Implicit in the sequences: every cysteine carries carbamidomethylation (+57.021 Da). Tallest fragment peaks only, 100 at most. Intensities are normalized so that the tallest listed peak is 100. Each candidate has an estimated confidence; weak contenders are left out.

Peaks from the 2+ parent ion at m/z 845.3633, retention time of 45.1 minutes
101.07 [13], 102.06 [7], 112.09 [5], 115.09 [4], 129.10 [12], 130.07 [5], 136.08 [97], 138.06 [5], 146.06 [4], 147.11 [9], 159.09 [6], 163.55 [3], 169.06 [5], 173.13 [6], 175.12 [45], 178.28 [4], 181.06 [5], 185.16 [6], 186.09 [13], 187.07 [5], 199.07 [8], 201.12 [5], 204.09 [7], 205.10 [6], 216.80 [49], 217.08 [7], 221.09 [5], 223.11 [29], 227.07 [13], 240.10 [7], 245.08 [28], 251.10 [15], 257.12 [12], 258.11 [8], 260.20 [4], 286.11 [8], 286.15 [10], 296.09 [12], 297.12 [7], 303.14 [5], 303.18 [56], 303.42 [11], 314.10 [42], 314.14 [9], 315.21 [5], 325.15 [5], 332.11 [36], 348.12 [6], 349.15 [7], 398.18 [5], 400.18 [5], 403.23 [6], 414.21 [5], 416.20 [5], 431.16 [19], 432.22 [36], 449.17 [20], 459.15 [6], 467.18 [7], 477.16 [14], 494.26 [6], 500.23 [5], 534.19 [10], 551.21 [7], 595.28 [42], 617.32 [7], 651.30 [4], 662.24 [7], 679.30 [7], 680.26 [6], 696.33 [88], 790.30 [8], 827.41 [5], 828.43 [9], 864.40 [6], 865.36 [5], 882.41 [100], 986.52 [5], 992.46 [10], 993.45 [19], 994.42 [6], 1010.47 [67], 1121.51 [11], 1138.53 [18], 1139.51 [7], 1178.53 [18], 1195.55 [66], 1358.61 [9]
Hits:
1. EDSYGQQWTYEQR: 0.99
PTMs: none | Formula: C73H100N20O27 | Precursor mass error: +3.2 ppm | Explained intensity: 74% | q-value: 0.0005 | Peptide ends: one end was not made by the enzyme | Residues whose order the peaks leave open: E1-D2
Matched peaks:
y1 175.12
y2 303.18
y3 432.22
y4 595.28
y5 696.33
y6 882.41
y7 1010.47
y8 1138.53
y9 1195.55
y10 1358.61
b2 245.08
b3 332.11
b6 680.26
y2-17 286.15
y3-18 414.21
y5-17 679.30
y6-18 864.40
y7-18 992.46
y7-17 993.45
y8-17 1121.51
y9-17 1178.53
b2-18 227.07
b3-18 314.10
b4-18 477.16
b5-18 534.19
b6-18 662.24
b7-18 790.30
a1 102.06
a2 217.08
GQ internal 186.09
YG internal 221.09
SY-28 internal 223.11
EQ-18 internal 240.10
SY internal 251.10
QQ internal 257.12
EQ internal 258.11
YGQ internal 349.15
QWT internal 416.20
GQQW internal 500.23
Imm-Q 101.07
Imm-R-17 112.09
Imm-Y 136.08
Imm-W 159.09

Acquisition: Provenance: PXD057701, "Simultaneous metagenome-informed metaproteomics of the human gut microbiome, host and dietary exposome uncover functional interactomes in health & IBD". Organisms in this study: Homo sapiens and Mus musculus. enzyme=trypsin. Fragment ions were generated by HCD.